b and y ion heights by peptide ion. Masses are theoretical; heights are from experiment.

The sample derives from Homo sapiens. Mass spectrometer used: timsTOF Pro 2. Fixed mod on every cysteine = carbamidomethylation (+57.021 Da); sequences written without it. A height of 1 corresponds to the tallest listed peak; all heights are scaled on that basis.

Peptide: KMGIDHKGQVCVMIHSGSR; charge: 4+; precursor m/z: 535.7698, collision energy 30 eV
- (405.718 0.58) b7++
- (406.204 0.73) y4+
- (498.258 0.78) b9++
- (523.747 0.80) y9++
- (543.263 0.96) y5+
- (545.275 0.72) b5+
- (573.281 0.43) y10++
- (627.808 0.83) b11++
- (656.347 0.61) y6+
- (665.821 0.76) y12++
- (677.342 1.00) b12++
- (682.334 0.41) b6+
- (729.869 0.54) y13++
- (787.388 0.51) y7+
- (867.451 0.40) b8+
- (886.456 0.51) y8+
- (912.454 0.66) y16++
- (1046.487 0.52) y9+
- (1145.555 0.33) y10+

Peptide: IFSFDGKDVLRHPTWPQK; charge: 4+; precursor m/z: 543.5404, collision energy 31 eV
- (261.160 0.64) b2+
- (372.224 0.90) y3+
- (378.706 0.86) y6++
- (558.303 0.85) y4+
- (688.875 0.84) y11++
- (708.375 0.70) b12++
- (756.404 1.00) y6+
- (781.434 0.65) y13++
- (838.947 0.57) y14++
- (893.463 0.54) y7+
- (900.465 0.90) b15++
- (912.481 0.85) y15++
- (955.997 0.52) y16++
- (1009.499 0.33) b9+
- (1049.564 0.48) y8+
- (1162.648 0.30) y9+
- (1261.716 0.52) y10+
- (1376.743 0.44) y11+

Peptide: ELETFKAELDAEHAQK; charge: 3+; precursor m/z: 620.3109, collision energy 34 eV
- (346.208 0.29) y3+
- (372.177 0.22) b3+
- (473.224 0.40) b4+
- (483.267 0.10) y4+
- (612.310 0.29) y5+
- (620.293 0.30) b5+
- (620.320 0.38) y11++
- (624.311 0.05) b11++
- (683.347 0.40) y6+
- (693.854 0.46) y12++
- (744.378 1.00) y13++
- (798.374 0.50) y7+
- (808.899 0.34) y14++
- (856.910 0.23) b15++
- (865.441 0.32) y15++
- (911.458 0.43) y8+
- (948.467 0.44) b8+
- (1040.501 0.14) y9+
- (1111.538 0.41) y10+
- (1176.578 0.22) b10+
- (1239.633 0.27) y11+

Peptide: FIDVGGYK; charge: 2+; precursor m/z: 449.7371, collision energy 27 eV
- (367.198 0.69) y3+
- (376.187 0.93) b3+
- (424.219 1.00) y4+
- (638.314 0.97) y6+
- (751.398 0.59) y7+

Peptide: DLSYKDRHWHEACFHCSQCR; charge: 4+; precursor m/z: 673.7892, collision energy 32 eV
- (424.169 0.95) y6++
- (497.703 0.91) y7++
- (550.240 0.92) y4+
- (577.718 0.51) y8++
- (601.291 1.00) b9++
- (607.309 0.42) b5+
- (669.821 0.84) b10++
- (677.758 0.69) y10++
- (710.271 0.56) y5+
- (722.336 0.59) b6+
- (746.287 0.66) y11++
- (878.437 0.17) b7+
- (907.856 0.97) y13++
- (923.410 0.57) b14++
- (1015.496 0.72) b8+
- (1154.429 0.23) y8+
- (1201.575 0.40) b9+

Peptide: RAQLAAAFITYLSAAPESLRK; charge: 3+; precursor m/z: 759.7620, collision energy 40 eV
- (365.216 0.93) y6++
- (400.735 0.71) y7++
- (503.330 0.64) y4+
- (522.303 0.46) b10++
- (660.377 1.00) b12++
- (668.367 0.93) y12++
- (682.399 0.44) b7+
- (729.425 0.95) y6+
- (800.462 0.48) y7+
- (829.468 0.20) b8+
- (871.500 0.81) y8+
- (942.552 0.55) b9+
- (958.532 0.31) y9+
- (1025.570 0.52) y19++
- (1043.600 0.68) b10+
- (1071.616 0.52) y10+
- (1206.663 0.54) b11+
- (1234.679 0.35) y11+

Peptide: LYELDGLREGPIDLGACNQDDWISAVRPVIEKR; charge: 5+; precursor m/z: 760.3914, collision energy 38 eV
- (277.155 0.57) b2+
- (406.197 0.51) b3+
- (449.285 0.84) y7++
- (519.281 0.53) b4+
- (534.338 0.69) y9++
- (573.793 0.80) b10++
- (577.854 0.77) y10++
- (634.308 0.60) b5+
- (634.396 1.00) y11++
- (691.330 0.44) b6+
- (727.436 1.00) y12++
- (736.375 0.83) b13++
- (741.462 0.57) y6+
- (784.949 0.83) y13++
- (792.917 0.57) b14++
- (804.414 0.38) b7+
- (821.428 0.65) b15++
- (842.462 0.61) y14++
- (856.946 0.54) b16++
- (906.492 0.51) y15++
- (936.962 0.76) b17++
- (960.515 0.28) b8+
- (963.513 0.47) y16++
- (1043.529 0.19) y17++
- (1079.047 0.41) y18++
- (1089.557 0.19) b9+
- (1107.558 0.65) y19++
- (1146.579 0.32) b10+
- (1173.039 0.61) b21++
- (1221.613 0.17) y21++
- (1243.632 0.57) b11+
- (1356.716 0.35) b12+
- (1471.743 0.20) b13+

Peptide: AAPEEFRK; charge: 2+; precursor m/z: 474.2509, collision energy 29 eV
- (303.214 0.69) y2+
- (369.177 0.22) b4+
- (450.282 0.61) y3+
- (579.325 0.63) y4+
- (708.367 0.92) y5+
- (801.389 0.23) b7+
- (805.420 1.00) y6+

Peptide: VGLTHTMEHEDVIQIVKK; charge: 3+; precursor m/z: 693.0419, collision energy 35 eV
- (275.208 0.50) y2+
- (371.229 0.47) b4+
- (374.276 0.65) y3+
- (503.742 1.00) b9++
- (508.288 0.62) b5+
- (568.264 0.78) b10++
- (604.854 0.55) y10++
- (609.336 0.35) b6+
- (615.419 0.68) y5+
- (625.777 0.76) b11++
- (669.375 0.61) y11++
- (675.311 0.85) b12++
- (728.503 0.56) y6+
- (734.895 0.54) y12++
- (740.376 0.61) b7+
- (785.419 0.91) y13++
- (795.883 0.55) b14++
- (827.571 0.28) y7+
- (852.425 0.41) b15++
- (853.948 0.55) y14++
- (869.419 0.31) b8+
- (904.472 0.98) y15++
- (942.598 0.15) y8+
- (961.014 0.29) y16++
- (989.525 0.64) y17++
- (1071.641 0.34) y9+
- (1208.700 0.37) y10+

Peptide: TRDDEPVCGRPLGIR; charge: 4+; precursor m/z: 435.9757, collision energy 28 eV
- (258.156 0.16) b2+
- (288.203 0.19) y2+
- (345.224 0.31) y3+
- (357.656 0.53) b6++
- (384.746 0.27) y7++
- (458.309 0.31) y4+
- (464.761 0.55) y8++
- (488.210 0.61) b4+
- (514.295 0.34) y9++
- (555.361 0.45) y5+
- (562.821 0.76) y10++
- (617.253 1.00) b5+
- (714.305 0.27) b6+
- (768.484 0.04) y7+
- (813.374 0.21) b7+
- (928.515 0.32) y8+

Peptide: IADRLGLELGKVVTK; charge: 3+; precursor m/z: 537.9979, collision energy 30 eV
- (248.160 0.65) y2+
- (287.700 0.61) y5++
- (434.748 0.98) b8++
- (446.297 0.74) y4+
- (456.257 0.67) b4+
- (569.341 0.72) b5+
- (574.392 0.37) y5+
- (583.848 0.83) b11++
- (626.362 0.63) b6+
- (631.414 0.58) y6+
- (633.382 0.67) b12++
- (682.917 0.82) b13++
- (714.433 1.00) y13++
- (733.440 0.26) b14++
- (739.446 0.43) b7+
- (744.498 0.62) y7+
- (749.951 0.68) y14++
- (868.489 0.57) b8+
- (873.540 0.52) y8+
- (981.573 0.36) b9+
- (986.624 0.18) y9+
- (1038.594 0.43) b10+

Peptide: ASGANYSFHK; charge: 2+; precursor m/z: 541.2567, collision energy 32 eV
- (284.172 0.65) y2+
- (287.135 0.17) b4+
- (401.178 0.36) b5+
- (431.240 1.00) y3+
- (518.272 0.95) y4+
- (564.241 0.37) b6+
- (681.336 0.44) y5+
- (795.378 0.79) y6+
- (866.416 0.24) y7+
- (923.437 0.41) y8+
- (935.401 0.17) b9+
- (1010.469 0.43) y9+